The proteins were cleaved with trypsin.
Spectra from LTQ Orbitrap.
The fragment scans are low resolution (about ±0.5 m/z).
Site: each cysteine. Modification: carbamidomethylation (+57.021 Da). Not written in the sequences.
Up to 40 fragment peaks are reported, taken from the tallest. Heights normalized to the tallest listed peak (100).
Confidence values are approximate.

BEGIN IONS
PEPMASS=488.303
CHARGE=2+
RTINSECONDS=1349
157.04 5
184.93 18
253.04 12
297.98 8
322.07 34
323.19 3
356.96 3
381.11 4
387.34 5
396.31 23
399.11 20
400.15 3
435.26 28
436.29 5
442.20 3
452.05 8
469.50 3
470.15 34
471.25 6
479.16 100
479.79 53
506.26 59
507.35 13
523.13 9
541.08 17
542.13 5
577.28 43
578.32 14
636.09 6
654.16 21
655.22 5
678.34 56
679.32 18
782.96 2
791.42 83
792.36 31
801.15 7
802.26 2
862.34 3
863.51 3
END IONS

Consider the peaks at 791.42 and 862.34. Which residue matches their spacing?
Gap of 70.92 observed, consistent with residue mass 71.04 for alanine (A).

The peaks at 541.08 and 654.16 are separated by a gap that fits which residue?
Measured gap 113.08 versus residue mass 113.08: a match to leucine or isoleucine (L/I).

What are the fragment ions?
184.93 [b(2)], 297.98 [b(3)], 322.07 [y(2)], 381.11 [b(4)-H2O], 396.31 [y(7)^2], 399.11 [b(4)], 400.15 [b(4) M+1], 435.26 [y(3)], 436.29 [y(3) M+1], 442.20 [a(5)], 452.05 [b(5)-H2O], 470.15 [b(5)], 471.25 [b(5) M+1], 479.16 [prec-H2O^2], 506.26 [y(4)], 507.35 [y(4) M+1], 523.13 [b(6)-H2O], 541.08 [b(6)], 542.13 [b(6) M+1], 577.28 [y(5)], 578.32 [y(5) M+1], 654.16 [b(7)], 655.22 [b(7) M+1], 678.34 [y(6)], 679.32 [y(6) M+1], 791.42 [y(7)], 792.36 [y(7) M+1], 862.34 [y(8)]

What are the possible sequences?
LALTAAIFR 99%